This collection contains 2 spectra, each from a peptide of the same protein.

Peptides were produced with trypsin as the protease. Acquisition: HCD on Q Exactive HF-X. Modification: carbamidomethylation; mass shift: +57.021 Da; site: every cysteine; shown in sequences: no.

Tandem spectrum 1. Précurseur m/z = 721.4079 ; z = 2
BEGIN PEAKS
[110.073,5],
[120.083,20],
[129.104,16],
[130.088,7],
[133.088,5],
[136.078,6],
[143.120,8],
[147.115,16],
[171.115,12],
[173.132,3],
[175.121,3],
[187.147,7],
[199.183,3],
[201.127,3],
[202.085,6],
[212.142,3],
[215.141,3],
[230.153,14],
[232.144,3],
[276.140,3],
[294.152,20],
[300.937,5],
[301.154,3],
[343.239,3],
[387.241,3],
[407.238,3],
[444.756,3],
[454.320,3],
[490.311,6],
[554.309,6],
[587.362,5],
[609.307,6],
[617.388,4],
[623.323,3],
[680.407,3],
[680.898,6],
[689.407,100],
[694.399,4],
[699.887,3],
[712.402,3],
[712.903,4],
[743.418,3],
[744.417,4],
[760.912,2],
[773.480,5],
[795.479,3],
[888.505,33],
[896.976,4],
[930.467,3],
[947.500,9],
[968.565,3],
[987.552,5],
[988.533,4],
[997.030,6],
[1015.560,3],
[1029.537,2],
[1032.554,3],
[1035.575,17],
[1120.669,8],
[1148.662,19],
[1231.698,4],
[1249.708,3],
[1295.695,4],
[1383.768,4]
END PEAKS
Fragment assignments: 147.12: y1 +K, 294.15: y2 +M[Oxidation], 407.24: y3 +L, 554.31: y4 +F, 454.32: b4, 617.39: b5 +Y, 773.48: b7 +GV, 387.24: b7++, 888.51: b8 +D, 444.76: b8++, 1035.58: b9 +F, 1148.66: b10 +L, 1295.70: b11 +M[Oxidation], 129.10: y1-H2O, 130.09: y1-NH3, 230.15: y2-CH4SO, 276.14: y2-H2O, 343.24: y3-CH4SO, 490.31: y4-CH4SO, 1231.70: b11-CH4SO, 1120.67: a10, 689.41: precursor-CH4SO++, 712.40: precursor-H2O++, 120.08: imm(F), 136.08: imm(Y), 712.90: precursor-H2O++ isotope
Peptide candidates:
1) RIALYGVDFLM[Oxidation]K 99%

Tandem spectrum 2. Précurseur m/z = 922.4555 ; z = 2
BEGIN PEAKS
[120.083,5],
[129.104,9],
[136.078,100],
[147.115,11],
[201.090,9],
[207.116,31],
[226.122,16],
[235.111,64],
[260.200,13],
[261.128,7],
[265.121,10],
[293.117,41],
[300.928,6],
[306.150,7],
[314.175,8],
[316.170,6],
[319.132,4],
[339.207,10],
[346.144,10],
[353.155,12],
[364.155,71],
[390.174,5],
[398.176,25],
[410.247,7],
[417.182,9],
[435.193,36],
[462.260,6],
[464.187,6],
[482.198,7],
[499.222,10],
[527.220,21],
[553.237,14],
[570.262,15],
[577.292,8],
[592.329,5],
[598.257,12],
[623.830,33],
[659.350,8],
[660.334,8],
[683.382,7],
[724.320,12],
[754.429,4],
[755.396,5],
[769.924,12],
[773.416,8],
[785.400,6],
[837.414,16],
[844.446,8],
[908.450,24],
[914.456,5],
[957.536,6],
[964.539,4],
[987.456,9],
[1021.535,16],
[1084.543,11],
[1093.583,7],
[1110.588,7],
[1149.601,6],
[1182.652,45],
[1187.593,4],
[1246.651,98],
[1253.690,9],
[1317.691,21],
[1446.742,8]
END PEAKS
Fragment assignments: 147.12: y1 +K, 260.20: y2 +L, 462.26: y4 +SD, 577.29: y5 +D, 837.41: y7 +LM[Oxidation], 908.45: y8 +A, 1021.54: y9 +L, 1149.60: y10 +Q, 1246.65: y11 +P, 623.83: y11++, 1317.69: y12 +A, 659.35: y12++, 1446.74: y13 +E, 235.11: b2 +YA, 398.18: b3 +Y, 527.22: b4 +E, 598.26: b5 +A, 129.10: y1-H2O, 773.42: y7-CH4SO, 957.54: y9-CH4SO, 1182.65: y11-CH4SO, 1253.69: y12-CH4SO, 207.12: a2, 499.22: a4, 570.26: a5, 201.09: int(EA), 226.12: int(PQ), 261.13: int(LM[Oxidation]), 265.12: int(YE-CO), 293.12: int(YE), 339.21: int(PQL), 346.14: int(AYE-H2O), 364.16: int(AYE), 410.25: int(APQL), 435.19: int(AYEA), 136.08: imm(Y)
Peptide candidates:
1) YAYEAPQLALM[Oxidation]DSDLK 99%

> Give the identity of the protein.
Formate acetyltransferase (pflB, A0AAW9KBM5, Carnobacterium maltaromaticum).

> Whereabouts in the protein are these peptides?
RIALYGVDFLMK (176-187), YAYEAPQLALMDSDLK (493-508).

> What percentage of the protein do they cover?
Coverage 4% (28/748 residues).